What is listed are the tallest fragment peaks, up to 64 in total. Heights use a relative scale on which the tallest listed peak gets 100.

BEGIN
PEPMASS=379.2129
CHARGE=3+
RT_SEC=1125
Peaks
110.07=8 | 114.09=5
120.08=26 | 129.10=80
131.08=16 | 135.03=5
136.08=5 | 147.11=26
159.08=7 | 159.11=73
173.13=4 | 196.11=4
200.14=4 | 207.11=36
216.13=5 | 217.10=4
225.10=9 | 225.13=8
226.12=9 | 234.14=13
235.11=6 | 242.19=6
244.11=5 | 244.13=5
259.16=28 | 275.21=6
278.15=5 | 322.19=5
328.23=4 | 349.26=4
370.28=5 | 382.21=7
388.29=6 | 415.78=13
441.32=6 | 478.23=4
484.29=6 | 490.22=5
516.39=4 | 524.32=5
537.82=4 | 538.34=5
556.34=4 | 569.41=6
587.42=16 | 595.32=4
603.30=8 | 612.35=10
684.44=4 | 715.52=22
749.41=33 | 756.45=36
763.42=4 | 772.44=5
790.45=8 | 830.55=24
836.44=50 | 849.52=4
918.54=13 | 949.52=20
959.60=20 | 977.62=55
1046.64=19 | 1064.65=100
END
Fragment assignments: y1 +K 147.11, y2 +S 234.14, y4 +HL 484.29, y5 +Q 612.35, y6 +H 749.41, y7 +S 836.44, y8 +I 949.52, y1-H2O 129.10, y2-H2O 216.13, y5-NH3 595.32, a2 159.11, SHQH internal 490.22, imm H 110.07
Hits: {"SVISHQHLSK": "near certain"}
Formula: C49H82N16O15
Monoisotopic mass: 1134.6146 Da
Precursor error: +2.0 ppm
Share of listed intensity explained: 35%
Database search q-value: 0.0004
Taxon: Homo sapiens
Stretches of unproven order: S1-V2, H7-L8
Likely co-fragmented peptide: ASFDKAKLKK/3 at m/z 379.23, with b2 159.08, y2 275.21, y3 388.29, y4 516.39, y5 587.42, y6 715.52, y7 830.55, y8 977.62, y9 1064.65

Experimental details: Sample source (organism): Homo sapiens. Recorded for this sample: material: primary tumor tissue (colon); clinical group: colorectal adenocarcinoma; extract: HLA class I peptides (W6/32 immunoprecipitation). The peptides were analyzed without enzymatic digestion. Note that the instrument was Orbitrap Ascend.